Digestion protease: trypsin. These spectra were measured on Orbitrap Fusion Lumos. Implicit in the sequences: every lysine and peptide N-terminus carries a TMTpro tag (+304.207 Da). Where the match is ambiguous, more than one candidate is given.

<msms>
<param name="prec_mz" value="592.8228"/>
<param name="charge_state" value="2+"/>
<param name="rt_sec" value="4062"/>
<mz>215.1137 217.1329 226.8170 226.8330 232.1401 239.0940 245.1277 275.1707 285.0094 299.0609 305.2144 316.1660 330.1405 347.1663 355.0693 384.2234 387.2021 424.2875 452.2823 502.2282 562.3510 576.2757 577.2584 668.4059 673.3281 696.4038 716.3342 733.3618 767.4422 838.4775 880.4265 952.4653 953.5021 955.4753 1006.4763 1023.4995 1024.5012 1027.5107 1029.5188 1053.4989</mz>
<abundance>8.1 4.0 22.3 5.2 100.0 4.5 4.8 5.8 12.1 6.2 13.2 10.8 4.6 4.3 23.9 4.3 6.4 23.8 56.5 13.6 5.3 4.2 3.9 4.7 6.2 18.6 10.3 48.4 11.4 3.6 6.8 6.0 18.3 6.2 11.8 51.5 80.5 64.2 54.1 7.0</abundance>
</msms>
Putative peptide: FPFAAN(+0.98)GR (confident)
Chemical formula: C49[13C]7H82N12[15N]2O14
Theoretical neutral mass: 1183.6310 Da
Explained intensity: 48%
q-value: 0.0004
Protein's organism: Bdellovibrio bacteriovorus
Measured neutral mass: 1183.631 Da
Identified fragments: 232.1401 = y2+; 452.2823 = b1+; 733.3618 = y7+; 424.2875 = a1+; 696.4038 = b3+; 953.5021 = b6+; 502.2282 = internal-PFAAN(+0.98); 305.2144 = tag ion; 767.4422 = b4+; 316.1660 = internal-PFA; 716.3342 = y7-NH3+; 215.1137 = y2-NH3+; 387.2021 = internal-PFAA; 245.1277 = internal-PF; 668.4059 = a3+; 330.1405 = y3-NH3+; 347.1663 = y3+; 217.1329 = internal-PF-CO; 838.4775 = b5+